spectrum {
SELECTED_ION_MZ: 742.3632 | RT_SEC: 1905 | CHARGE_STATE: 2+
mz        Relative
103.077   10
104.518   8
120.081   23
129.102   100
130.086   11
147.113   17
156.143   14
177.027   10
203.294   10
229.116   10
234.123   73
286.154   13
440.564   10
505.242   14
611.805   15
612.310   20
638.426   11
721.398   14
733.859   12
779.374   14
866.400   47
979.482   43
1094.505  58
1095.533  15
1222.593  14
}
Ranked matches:
1. NFKDISSC[Carbamidomethyl]SQGIK | 99%
Mods: carbamidomethylation on C8
Chemical formula: C62H102N18O22S
Precursor mass error: -1.2 ppm
Matched intensity: 81%
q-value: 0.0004
Order not fixed by the main ion series: N1-F2, S7-I12
Interpreted peaks: 120.081 [F immonium], 129.102 [y(1)-18], 130.086 [y(1)-17], 147.113 [y(1)], 229.116 [int(DI)], 234.123 [a(2)], 505.242 [b(4)], 611.805 [y(11)^2+], 612.310 [y(11)^2+ iso1], 733.859 [parent-17^2+], 779.374 [y(7)], 866.400 [y(8)], 979.482 [y(9)], 1094.505 [y(10)], 1222.593 [y(11)]

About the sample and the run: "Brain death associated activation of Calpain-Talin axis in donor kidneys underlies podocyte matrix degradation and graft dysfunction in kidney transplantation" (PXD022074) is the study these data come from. The biological material was derived from Homo sapiens. The proteins were cleaved with trypsin. MS used: Q Exactive HF.